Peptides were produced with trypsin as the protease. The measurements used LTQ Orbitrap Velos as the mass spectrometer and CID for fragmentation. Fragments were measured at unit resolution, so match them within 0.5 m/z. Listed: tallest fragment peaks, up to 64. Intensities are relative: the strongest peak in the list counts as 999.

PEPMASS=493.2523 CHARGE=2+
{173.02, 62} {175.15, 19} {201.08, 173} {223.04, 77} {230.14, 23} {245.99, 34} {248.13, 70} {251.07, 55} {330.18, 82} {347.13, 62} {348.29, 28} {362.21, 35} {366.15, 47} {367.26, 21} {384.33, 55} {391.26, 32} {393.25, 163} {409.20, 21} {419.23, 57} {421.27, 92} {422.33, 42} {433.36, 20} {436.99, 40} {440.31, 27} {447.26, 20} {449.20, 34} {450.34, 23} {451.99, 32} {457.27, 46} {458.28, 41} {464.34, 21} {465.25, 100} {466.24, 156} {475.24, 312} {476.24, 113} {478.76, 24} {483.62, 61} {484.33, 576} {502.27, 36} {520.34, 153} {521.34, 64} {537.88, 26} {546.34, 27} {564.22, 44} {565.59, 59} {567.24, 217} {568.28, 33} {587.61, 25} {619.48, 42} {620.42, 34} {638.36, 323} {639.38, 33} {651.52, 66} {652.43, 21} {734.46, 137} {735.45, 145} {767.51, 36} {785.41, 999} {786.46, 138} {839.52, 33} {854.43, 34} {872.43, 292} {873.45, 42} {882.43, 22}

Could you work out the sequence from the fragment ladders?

From precursor m/z 493.2523 and charge 2+, the neutral mass comes to 984.490 Da.

From the C-terminus, the y series, with water plus one proton (19.018) as its origin:
y(n) 409.20: +390.18 = an unassigned stretch
y(n) 466.24: +57.04 = G
y(n) 567.24: +101.00 = T
y(n) 638.36: +71.12 = A
y(n) 785.41: +147.05 = F
y(n) 872.43: +87.02 = S
Final y -> MH+: 113.07 = L/I

Stepping through the b ions from the N-terminus, beginning from a proton (1.007):
b2 201.08: +200.07 = a gap (could be A + E, or C + P, or L/I + S, or T + V, in either order)
b4 419.23: +218.15 = a gap (could be A + F, or A + M(+15.99), or C + D, or M + S, in either order)
b5 520.34: +101.11 = T
b(n) 839.52: +319.18 = a gap (could be R + Y, in either order)
What remains between the final b ion and the whole peptide (MH+, less water)? 127.97 = K/Q

Between the cleavages of b 839.52 and y 409.20, by the precursor mass: 262.22 = a gap (could be D + F, or D + M(+15.99), or M + M, or V + Y, in either order)

Combined: LSFATG<gap 262.22>(K/Q). These steps give only the mass of each gap. Any L could be I.

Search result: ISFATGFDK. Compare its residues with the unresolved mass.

Gap 262.22 -> FD (262.095)
The whole peptide comes to 984.492 Da, against 984.490 measured.

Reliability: confident, 99%
Peak identities: 409.20 is y3+, 466.24 is y4+, 567.24 is y5+, 638.36 is y6+, 785.41 is y7+, 393.25 is y7++, 872.43 is y8+, 201.08 is b2+, 419.23 is b4+, 520.34 is b5+, 839.52 is b8+, 449.20 is y4-NH3+, 854.43 is y8-H2O+, 330.18 is b3-H2O+, 502.27 is b5-H2O+, 484.33 is precursor-H2O++, 521.34 is b5+ M+1, 568.28 is y5+ M+1, 639.38 is y6+ M+1, 786.46 is y7+ M+1, 873.45 is y8+ M+1